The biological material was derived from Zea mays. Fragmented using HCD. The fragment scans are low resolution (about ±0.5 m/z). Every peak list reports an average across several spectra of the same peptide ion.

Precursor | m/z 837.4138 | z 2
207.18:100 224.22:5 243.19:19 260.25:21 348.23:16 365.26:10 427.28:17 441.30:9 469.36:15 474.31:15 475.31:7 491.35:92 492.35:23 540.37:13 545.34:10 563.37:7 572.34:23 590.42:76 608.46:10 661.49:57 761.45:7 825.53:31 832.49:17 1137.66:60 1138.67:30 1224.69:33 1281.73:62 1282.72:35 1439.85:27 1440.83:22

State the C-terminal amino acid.
Lysine, symbol K.

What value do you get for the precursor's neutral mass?
1672.813 Da, obtained as 2 × (m/z − 1.00728).

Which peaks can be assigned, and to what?
260.25: y(2) +LK, 491.35: y(4) +C[Carbamidomethyl]A, 590.42: y(5) +V, 661.49: y(6) +A, 1137.66: y(10), 1224.69: y(11) +S, 1281.73: y(12) +G, 1439.85: y(14) +GT, 608.46: b(7), 243.19: y(2)-NH3, 474.31: y(4)-NH3, 572.34: y(5)-H2O, 832.49: b(9)-H2O, 207.18: a(2), 365.26: a(4), 492.35: y(4) M+1, 1138.67: y(10) M+1, 1282.72: y(12) M+1, 1440.83: y(14) M+1

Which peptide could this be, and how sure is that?
YAGTGSAIEYAVC[Carbamidomethyl]ALK (prob. 99%)